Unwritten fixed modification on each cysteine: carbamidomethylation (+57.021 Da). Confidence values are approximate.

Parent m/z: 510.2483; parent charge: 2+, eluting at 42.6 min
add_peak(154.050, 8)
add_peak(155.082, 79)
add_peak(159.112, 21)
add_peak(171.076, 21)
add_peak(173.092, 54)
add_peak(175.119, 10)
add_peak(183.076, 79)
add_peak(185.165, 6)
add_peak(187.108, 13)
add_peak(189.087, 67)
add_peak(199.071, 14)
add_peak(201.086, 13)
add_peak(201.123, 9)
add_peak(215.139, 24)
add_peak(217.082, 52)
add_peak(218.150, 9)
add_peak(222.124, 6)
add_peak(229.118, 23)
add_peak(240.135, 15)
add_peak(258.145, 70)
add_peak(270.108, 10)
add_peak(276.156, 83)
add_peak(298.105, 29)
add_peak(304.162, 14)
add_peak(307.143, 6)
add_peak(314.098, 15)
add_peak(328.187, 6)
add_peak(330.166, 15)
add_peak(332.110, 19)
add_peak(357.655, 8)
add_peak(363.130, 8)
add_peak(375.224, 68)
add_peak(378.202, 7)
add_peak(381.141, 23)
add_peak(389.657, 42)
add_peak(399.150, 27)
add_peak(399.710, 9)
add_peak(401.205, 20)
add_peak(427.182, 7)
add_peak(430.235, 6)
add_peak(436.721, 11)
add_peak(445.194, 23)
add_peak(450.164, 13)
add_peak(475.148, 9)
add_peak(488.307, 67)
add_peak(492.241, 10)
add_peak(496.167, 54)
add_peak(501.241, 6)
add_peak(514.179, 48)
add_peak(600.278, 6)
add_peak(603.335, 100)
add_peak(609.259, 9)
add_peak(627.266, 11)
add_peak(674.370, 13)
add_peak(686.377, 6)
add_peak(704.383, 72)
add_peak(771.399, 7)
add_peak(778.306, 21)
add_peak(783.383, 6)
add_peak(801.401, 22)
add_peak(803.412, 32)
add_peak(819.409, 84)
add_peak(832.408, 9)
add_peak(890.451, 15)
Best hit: EADTDLVEK
ID confidence: secure
Runners-up: none in contention
Modified residues: none
Formula: C42H70N10O19
Explained intensity: 68%
Bond coverage: 7 of 8
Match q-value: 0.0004
Taxon: Aquifex aeolicus
Residues whose order the peaks leave open: E8-K9
What each peak is: {"y5": 603.335, "y7": 819.409, "y2": 276.156, "b2-H2O": 183.076, "y6": 704.383, "y2-H2O": 258.145, "y3": 375.224, "DT-CO internal": 189.087, "y4": 488.307, "a2": 173.092, "DT internal": 217.082, "b5-H2O": 514.179, "b3-H2O": 298.105, "b4-H2O": 399.150, "DTDL internal": 445.194, "DL internal": 229.118, "y7-H2O": 801.401, "y7-H2O(2+)": 401.205, "DTD internal": 332.110, "DTD-H2O internal": 314.098, "y8": 890.451, "TDL internal": 330.166, "DT-H2O internal": 199.071, "b2": 201.086, "b6-H2O": 627.266, "y8-H2O(2+)": 436.721, "DL-CO internal": 201.123, "y6-H2O": 686.377, "p-H2O(2+)": 501.241, "DLV internal": 328.187}

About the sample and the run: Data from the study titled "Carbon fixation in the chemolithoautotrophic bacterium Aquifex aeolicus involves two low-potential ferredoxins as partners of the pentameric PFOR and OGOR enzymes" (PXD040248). Species: Aquifex aeolicus. Sample details: strain: VF5; material: cells; medium: SME mineral medium with thiosulfate under H2/CO2; time: late exponential phase; extract: total protein extract (5% SDS), S-Trap digestion. Digestion: trypsin. Instrument: Q Exactive; fragmentation: HCD.